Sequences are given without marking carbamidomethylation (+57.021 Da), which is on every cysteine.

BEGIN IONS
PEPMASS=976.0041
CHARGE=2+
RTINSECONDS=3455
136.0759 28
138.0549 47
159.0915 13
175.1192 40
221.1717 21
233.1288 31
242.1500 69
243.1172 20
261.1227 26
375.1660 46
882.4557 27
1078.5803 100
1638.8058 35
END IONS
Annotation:
136.0759,imm Y
159.0915,imm W
175.1192,y(1)
233.1288,int(PY-CO)
242.1500,b(3)
261.1227,int(PY)
375.1660,int(PYN)
882.4557,y(7)
1078.5803,y(9)
1638.8058,y(13)
Top hit: GALAPYNWPVWLGVHDR (0.90)
Molecular formula: C93H131N25O22
Calculated monoisotopic mass: 1949.9901 Da
Bond coverage: 5 of 16
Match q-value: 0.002
Organism: Equus caballus

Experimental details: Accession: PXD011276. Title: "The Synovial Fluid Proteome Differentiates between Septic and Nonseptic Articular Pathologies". The origin of the sample is Equus caballus. The proteins were cleaved with trypsin. Source instrument: Q Exactive.